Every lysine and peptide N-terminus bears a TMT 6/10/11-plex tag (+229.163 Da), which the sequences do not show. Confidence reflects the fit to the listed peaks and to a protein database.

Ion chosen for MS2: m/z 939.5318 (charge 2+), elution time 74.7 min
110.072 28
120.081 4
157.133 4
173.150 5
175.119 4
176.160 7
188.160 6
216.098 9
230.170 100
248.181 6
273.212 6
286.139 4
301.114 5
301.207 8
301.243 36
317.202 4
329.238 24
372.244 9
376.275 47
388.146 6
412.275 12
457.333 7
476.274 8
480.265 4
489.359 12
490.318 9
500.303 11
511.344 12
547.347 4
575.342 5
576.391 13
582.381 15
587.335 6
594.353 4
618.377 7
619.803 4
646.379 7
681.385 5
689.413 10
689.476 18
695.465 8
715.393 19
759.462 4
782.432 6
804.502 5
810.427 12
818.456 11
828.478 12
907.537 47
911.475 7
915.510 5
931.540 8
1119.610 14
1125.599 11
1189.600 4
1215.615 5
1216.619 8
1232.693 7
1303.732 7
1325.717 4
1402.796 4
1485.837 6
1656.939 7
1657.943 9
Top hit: VM[+15.9949]VALGEEDLSIK
Estimated probability: 99%
Chemical formula: C77[13C]8H146N16[15N]2O26S; Calculated monoisotopic mass: 1877.0585 Da; Share of listed intensity explained: 60%; Protein: Protein-serine/threonine kinase (PDK2, F6T5I6); Location: 275-287; Observed mass: 1877.049 Da; Order taken from the database: G6-E8
Matched peaks: 230.170 (cleaved tag) | 301.243 (a1) | 329.238 (b1) | 376.275 (y1) | 412.275 (b2-CH4SO) | 476.274 (b2) | 489.359 (y2) | 511.344 (b3-CH4SO) | 547.347 (a3) | 575.342 (b3) | 576.391 (y3) | 582.381 (b4-CH4SO) | 646.379 (b4) | 689.476 (y4) | 695.465 (b5-CH4SO) | 759.462 (b5) | 804.502 (y5) | 907.537 (precursor-CH4SO++) | 1119.610 (y8) | 1125.599 (b9-CH4SO) | 1189.600 (b9) | 1232.693 (y9) | 1303.732 (y10) | 1325.717 (b11-CH4SO) | 1402.796 (y11) | 1485.837 (y12-CH4SO)

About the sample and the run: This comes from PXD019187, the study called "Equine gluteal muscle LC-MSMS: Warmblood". Sample organism: Equus caballus. Conditions of this sample: strain: Warmblood; material: gluteus medius muscle; mixed groups: myofibrillar myopathy and control horses in one TMT10 set; extract: RIPA buffer protein extract, tryptic peptides. The proteins underwent trypsin digestion. Spectrometer: Q Exactive HF.